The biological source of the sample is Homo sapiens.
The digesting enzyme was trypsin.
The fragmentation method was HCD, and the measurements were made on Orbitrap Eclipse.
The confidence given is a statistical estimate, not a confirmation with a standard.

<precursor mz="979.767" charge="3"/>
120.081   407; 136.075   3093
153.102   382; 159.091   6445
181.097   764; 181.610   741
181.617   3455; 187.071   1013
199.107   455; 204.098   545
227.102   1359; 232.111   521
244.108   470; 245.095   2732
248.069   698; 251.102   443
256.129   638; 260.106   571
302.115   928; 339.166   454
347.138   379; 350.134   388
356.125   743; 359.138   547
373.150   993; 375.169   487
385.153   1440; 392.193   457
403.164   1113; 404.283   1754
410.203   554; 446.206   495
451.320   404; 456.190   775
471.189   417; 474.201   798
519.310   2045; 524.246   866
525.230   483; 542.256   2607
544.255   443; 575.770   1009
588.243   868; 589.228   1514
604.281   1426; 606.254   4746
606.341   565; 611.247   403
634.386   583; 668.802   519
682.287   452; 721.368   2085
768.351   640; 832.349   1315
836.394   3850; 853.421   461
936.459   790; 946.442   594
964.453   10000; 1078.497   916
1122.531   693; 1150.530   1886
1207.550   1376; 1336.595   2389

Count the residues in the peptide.
Residues: 23.

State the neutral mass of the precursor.
First m/z − 1.00728, then × 3: 2936.279 Da.

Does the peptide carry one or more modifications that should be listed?
Yes. To report: a TMTpro tag on the N-terminus, carbamidomethylation on C12 and oxidation on M19.

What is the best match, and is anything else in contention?
(tmtpro)-VDSDDQWGEYSC(cam)VFLPEPM(ox)GTAN [confident, 99%]

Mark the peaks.
204.098 -> y2; 606.254 -> y6; 832.349 -> y8; 404.283 -> b1; 519.310 -> b2; 606.341 -> b3; 721.368 -> b4; 836.394 -> b5; 964.453 -> b6; 1150.530 -> b7; 1207.550 -> b8; 1336.595 -> b9; 187.071 -> y2-17; 542.256 -> y6-64; 588.243 -> y6-18; 589.228 -> y6-17; 768.351 -> y8-64; 946.442 -> b6-18; 936.459 -> a6; 1122.531 -> a7; 199.107 -> int. PE-28; 227.102 -> int. PE; 232.111 -> int. C(cam)V-28; 244.108 -> int. WG; 245.095 -> int. PM(ox); 248.069 -> int. SC(cam); 251.102 -> int. YS; 260.106 -> int. C(cam)V; 302.115 -> int. PM(ox)G; 347.138 -> int. SC(cam)V; 350.134 -> int. GEY; 373.150 -> int. WGE; 403.164 -> int. PM(ox)GT; 471.189 -> int. PEPM(ox); 474.201 -> int. PM(ox)GTA; 120.081 -> imm. F; 136.075 -> imm. Y; 159.091 -> imm. W